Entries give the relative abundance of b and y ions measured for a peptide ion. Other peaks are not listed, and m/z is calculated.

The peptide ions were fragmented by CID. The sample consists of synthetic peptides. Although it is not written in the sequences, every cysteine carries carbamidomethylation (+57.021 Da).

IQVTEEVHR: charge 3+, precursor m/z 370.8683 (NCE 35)
	picco 156.593: 0.01 "y2++"
	picco 175.119: 0.02 "y1"
	picco 206.127: 0.04 "y3++"
	picco 242.150: 0.30 "b2"
	picco 270.648: 0.01 "y4++"
	picco 312.178: 0.07 "y2"
	picco 335.169: 0.03 "y5++"
	picco 341.218: 0.04 "b3"
	picco 385.693: 0.17 "y6++"
	picco 411.246: 0.04 "y3"
	picco 435.227: 1.00 "y7++"
	picco 442.266: 0.01 "b4"
	picco 468.743: 0.01 "b8++"
	picco 499.257: 0.26 "y8++"
	picco 540.289: 0.03 "y4"
	picco 571.309: 0.01 "b5"
	picco 669.331: 0.04 "y5"
	picco 700.351: 0.02 "b6"
	picco 770.379: 0.01 "y6"
	picco 799.420: 0.01 "b7"

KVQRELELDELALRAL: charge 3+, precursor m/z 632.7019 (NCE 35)
	picco 203.139: 0.02 "y2"
	picco 228.171: 0.02 "b2"
	picco 272.184: 0.01 "y5++"
	picco 321.190: 0.02 "b5++"
	picco 356.229: 0.03 "b3"
	picco 359.240: 0.17 "y3"
	picco 377.732: 0.04 "b6++"
	picco 393.248: 0.01 "y7++"
	picco 442.253: 0.17 "b7++"
	picco 472.324: 0.39 "y4"
	picco 498.795: 0.25 "b8++"
	picco 507.303: 0.03 "y9++"
	picco 512.330: 0.05 "b4"
	picco 543.361: 0.80 "y5"
	picco 556.309: 0.69 "b9++"
	picco 571.824: 0.05 "y10++"
	picco 628.366: 0.01 "y11++"
	picco 641.373: 0.04 "b5"
	picco 656.445: 0.44 "y6"
	picco 677.372: 0.40 "b11++"
	picco 712.891: 0.07 "b12++"
	picco 754.457: 0.05 "b6"
	picco 769.433: 0.15 "b13++"
	picco 785.488: 0.25 "y7"
	picco 834.968: 0.17 "y14++"
	picco 883.002: 0.03 "b15++"
	picco 883.500: 0.69 "b7"
	picco 884.502: 1.00 "y15++"
	picco 900.515: 0.17 "y8"
	picco 996.584: 0.04 "b8"
	picco 1013.599: 0.06 "y9"
	picco 1111.611: 0.02 "b9"
	picco 1142.642: 0.01 "y10"
	picco 1240.653: 0.01 "b10"
	picco 1353.737: 0.01 "b11"
	picco 1384.768: 0.01 "y12"
	picco 1540.869: 0.01 "y13"

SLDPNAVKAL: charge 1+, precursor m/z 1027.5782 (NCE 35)
	picco 316.150: 0.01 "b3"
	picco 331.234: 0.05 "y3"
	picco 413.203: 0.01 "b4"
	picco 430.302: 0.05 "y4"
	picco 501.340: 0.02 "y5"
	picco 527.246: 0.01 "b5"
	picco 598.283: 0.13 "b6"
	picco 615.382: 0.01 "y6"
	picco 697.352: 0.45 "b7"
	picco 712.435: 1.00 "y7"
	picco 825.446: 0.03 "b8"
	picco 827.462: 0.05 "y8"
	picco 896.484: 0.41 "b9"

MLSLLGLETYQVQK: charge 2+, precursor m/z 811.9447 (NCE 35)
	picco 245.132: 0.03 "b2"
	picco 275.171: 0.04 "y2"
	picco 332.164: 0.12 "b3"
	picco 374.240: 0.14 "y3"
	picco 445.248: 0.17 "b4"
	picco 448.230: 0.01 "y7++"
	picco 502.298: 0.22 "y4"
	picco 558.332: 0.17 "b5"
	picco 615.353: 0.08 "b6"
	picco 646.366: 0.05 "y11++"
	picco 665.362: 0.33 "y5"
	picco 689.882: 0.08 "y12++"
	picco 728.438: 0.17 "b7"
	picco 746.424: 0.05 "y13++"
	picco 766.409: 0.39 "y6"
	picco 857.480: 0.12 "b8"
	picco 895.452: 0.58 "y7"
	picco 958.528: 0.11 "b9"
	picco 1008.536: 0.23 "y8"
	picco 1065.557: 1.00 "y9"
	picco 1121.591: 0.09 "b10"
	picco 1178.642: 0.42 "y10"
	picco 1249.650: 0.13 "b11"
	picco 1291.726: 0.11 "y11"
	picco 1348.718: 0.18 "b12"
	picco 1378.758: 0.08 "y12"
	picco 1476.777: 0.15 "b13"

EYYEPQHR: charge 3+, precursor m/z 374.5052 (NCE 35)
	picco 156.593: 0.01 "y2++"
	picco 175.119: 0.01 "y1"
	picco 220.622: 0.01 "y3++"
	picco 269.148: 1.00 "y4++"
	picco 293.113: 0.09 "b2"
	picco 312.178: 0.01 "y2"
	picco 333.670: 0.59 "y5++"
	picco 415.201: 0.81 "y6++"
	picco 440.236: 0.01 "y3"
	picco 456.177: 0.01 "b3"
	picco 474.198: 0.01 "b7++"
	picco 496.733: 0.01 "y7++"
	picco 537.289: 0.01 "y4"
	picco 585.219: 0.01 "b4"
	picco 682.272: 0.01 "b5"

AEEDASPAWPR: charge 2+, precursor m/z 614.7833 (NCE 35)
	picco 175.119: 0.02 "y1"
	picco 201.087: 0.06 "b2"
	picco 272.172: 0.79 "y2"
	picco 313.674: 0.01 "y5++"
	picco 330.130: 0.05 "b3"
	picco 357.190: 0.01 "y6++"
	picco 445.157: 0.08 "b4"
	picco 458.251: 0.15 "y3"
	picco 514.743: 0.25 "y9++"
	picco 516.194: 0.31 "b5"
	picco 529.288: 0.03 "y4"
	picco 579.265: 0.03 "y10++"
	picco 603.226: 0.38 "b6"
	picco 626.341: 0.78 "y5"
	picco 700.278: 0.01 "b7"
	picco 713.373: 0.58 "y6"
	picco 771.316: 0.10 "b8"
	picco 784.410: 0.15 "y7"
	picco 899.437: 0.16 "y8"
	picco 957.395: 1.00 "b9"
	picco 1028.480: 0.20 "y9"
	picco 1054.448: 0.02 "b10"
	picco 1157.522: 0.01 "y10"

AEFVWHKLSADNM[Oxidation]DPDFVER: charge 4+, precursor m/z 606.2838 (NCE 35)
	picco 175.119: 0.01 "y1"
	picco 201.087: 0.03 "b2"
	picco 202.119: 0.01 "y3++"
	picco 275.653: 0.02 "y4++"
	picco 300.157: 0.01 "b7+++"
	picco 304.162: 0.07 "y2"
	picco 333.166: 0.01 "y5++"
	picco 337.852: 0.01 "b8+++"
	picco 348.155: 0.01 "b3"
	picco 381.693: 0.78 "y6++"
	picco 385.685: 0.01 "b6++"
	picco 390.542: 0.01 "b10+++"
	picco 403.230: 0.12 "y3"
	picco 428.884: 0.01 "b11+++"
	picco 439.206: 0.08 "y7++"
	picco 447.224: 0.01 "b4"
	picco 449.732: 0.01 "b7++"
	picco 466.898: 0.02 "b12+++"
	picco 506.274: 0.02 "b8++"
	picco 512.724: 0.03 "y8++"
	picco 550.298: 0.20 "y4"
	picco 551.591: 0.06 "y14+++"
	picco 569.745: 0.01 "y9++"
	picco 586.603: 0.08 "b15+++"
	picco 624.946: 0.08 "b16+++"
	picco 627.259: 0.01 "y10++"
	picco 642.822: 0.04 "b11++"
	picco 662.777: 0.01 "y11++"
	picco 665.325: 0.12 "y5"
	picco 673.968: 0.06 "b17+++"
	picco 692.327: 0.03 "y17+++"
	picco 699.844: 0.16 "b12++"
	picco 706.293: 0.01 "y12++"
	picco 706.991: 0.04 "b18+++"
	picco 741.349: 0.02 "y18+++"
	picco 762.378: 0.58 "y6"
	picco 770.362: 0.01 "b6"
	picco 773.361: 0.13 "b13++"
	picco 826.883: 0.01 "y14++"
	picco 830.875: 1.00 "b14++"
	picco 877.405: 0.09 "y7"
	picco 879.401: 0.01 "b15++"
	picco 895.412: 0.01 "y15++"
	picco 898.457: 0.01 "b7"
	picco 936.915: 0.17 "b16++"
	picco 1010.449: 0.06 "b17++"
	picco 1011.541: 0.02 "b8"
	picco 1024.440: 0.01 "y8"
	picco 1037.986: 0.01 "y17++"
	picco 1059.983: 0.01 "b18++"
	picco 1098.573: 0.01 "b9"
	picco 1111.520: 0.01 "y18++"
	picco 1169.610: 0.01 "b10"
	picco 1284.637: 0.01 "b11"

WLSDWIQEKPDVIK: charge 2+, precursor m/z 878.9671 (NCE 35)
	picco 260.197: 0.03 "y2"
	picco 300.171: 0.08 "b2"
	picco 359.265: 0.13 "y3"
	picco 387.203: 0.05 "b3"
	picco 474.292: 0.07 "y4"
	picco 478.774: 0.01 "y8++"
	picco 502.230: 0.19 "b4"
	picco 535.316: 0.03 "y9++"
	picco 571.345: 0.67 "y5"
	picco 628.356: 0.30 "y10++"
	picco 642.325: 0.03 "b10++"
	picco 685.869: 0.17 "y11++"
	picco 688.309: 0.17 "b5"
	picco 699.440: 0.59 "y6"
	picco 699.838: 0.59 "b11++"
	picco 729.385: 1.00 "y12++"
	picco 749.372: 0.03 "b12++"
	picco 785.927: 0.22 "y13++"
	picco 801.393: 0.23 "b6"
	picco 805.914: 0.03 "b13++"
	picco 828.483: 0.33 "y7"
	picco 929.452: 0.09 "b7"
	picco 956.541: 0.52 "y8"
	picco 1058.494: 0.29 "b8"
	picco 1069.625: 0.57 "y9"
	picco 1186.589: 0.24 "b9"
	picco 1255.704: 0.48 "y10"
	picco 1283.642: 0.02 "b10"
	picco 1370.731: 0.10 "y11"
	picco 1398.669: 0.20 "b11"
	picco 1457.763: 0.36 "y12"
	picco 1497.737: 0.16 "b12"
	picco 1570.848: 0.01 "y13"
	picco 1610.821: 0.19 "b13"

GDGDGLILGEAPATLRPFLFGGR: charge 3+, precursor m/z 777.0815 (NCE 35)
	picco 230.077: 0.01 "b3"
	picco 289.162: 0.01 "y3"
	picco 345.104: 0.02 "b4"
	picco 397.221: 0.01 "y7++"
	picco 402.126: 0.02 "b5"
	picco 436.230: 0.01 "y4"
	picco 475.272: 0.02 "y8++"
	picco 515.210: 0.05 "b6"
	picco 549.314: 0.01 "y5"
	picco 582.338: 0.03 "y10++"
	picco 617.856: 0.01 "y11++"
	picco 628.294: 0.10 "b7"
	picco 666.383: 0.42 "y12++"
	picco 696.383: 0.03 "y6"
	picco 701.901: 0.29 "y13++"
	picco 741.378: 0.21 "b8"
	picco 766.423: 0.19 "y14++"
	picco 768.904: 0.12 "b16++"
	picco 793.436: 0.02 "y7"
	picco 798.399: 0.03 "b9"
	picco 817.431: 0.01 "b17++"
	picco 890.965: 0.01 "b18++"
	picco 908.017: 1.00 "y17++"
	picco 927.442: 0.04 "b10"
	picco 947.507: 0.02 "b19++"
	picco 949.537: 0.02 "y8"
	picco 993.070: 0.17 "y19++"
	picco 998.479: 0.06 "b11"
	picco 1049.552: 0.01 "b21++"
	picco 1062.621: 0.01 "y9"
	picco 1078.063: 0.01 "b22++"
	picco 1079.094: 0.02 "y21++"
	picco 1095.532: 0.01 "b12"
	picco 1136.608: 0.01 "y22++"
	picco 1163.668: 0.01 "y10"
	picco 1234.705: 0.01 "y11"
	picco 1267.616: 0.01 "b14"
	picco 1331.758: 0.01 "y12"
	picco 1380.701: 0.01 "b15"
	picco 1701.943: 0.01 "y16"
	picco 1815.028: 0.01 "y17"